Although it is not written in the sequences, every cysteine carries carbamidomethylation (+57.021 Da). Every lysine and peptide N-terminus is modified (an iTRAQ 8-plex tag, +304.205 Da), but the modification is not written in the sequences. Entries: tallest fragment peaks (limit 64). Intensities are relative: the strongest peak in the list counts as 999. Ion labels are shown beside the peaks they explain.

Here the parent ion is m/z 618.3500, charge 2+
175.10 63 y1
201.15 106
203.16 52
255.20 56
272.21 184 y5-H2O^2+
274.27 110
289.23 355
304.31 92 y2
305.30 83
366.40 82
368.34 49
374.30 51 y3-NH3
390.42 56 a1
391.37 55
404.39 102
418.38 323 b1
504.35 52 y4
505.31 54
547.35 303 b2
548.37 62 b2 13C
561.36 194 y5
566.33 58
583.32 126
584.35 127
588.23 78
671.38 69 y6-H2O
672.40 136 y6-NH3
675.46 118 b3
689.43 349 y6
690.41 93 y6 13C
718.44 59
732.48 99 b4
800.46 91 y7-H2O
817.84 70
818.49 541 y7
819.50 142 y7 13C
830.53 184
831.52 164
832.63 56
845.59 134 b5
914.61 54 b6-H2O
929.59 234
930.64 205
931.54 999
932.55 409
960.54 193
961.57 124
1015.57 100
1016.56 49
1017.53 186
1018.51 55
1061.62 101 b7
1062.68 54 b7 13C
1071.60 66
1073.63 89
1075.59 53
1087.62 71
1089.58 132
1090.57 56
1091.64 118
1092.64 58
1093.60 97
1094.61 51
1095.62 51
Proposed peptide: LEQGLSER (confident)
Modifications: only the fixed ones; Chemical formula: C45[13C]7H90N15[15N]O18; Calculated mass: 1234.6824 Da; Backbone bonds with an ion: 7 of 7; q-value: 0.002; Protein match: E3 ubiquitin-protein ligase LRSAM1 (Lrsam1, A0A8I6AEY5); Residues whose order the peaks leave open: none

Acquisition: The sample material stems from Rattus rattus. Sample details: material: INS-1E insulinoma cells; strain: INS-1E. The protein sample was treated with trypsin for digestion. Peptides were fragmented with CID and the spectra were recorded on LTQ Orbitrap Velos. Low-resolution MS/MS; allow 0.5 m/z on fragment masses.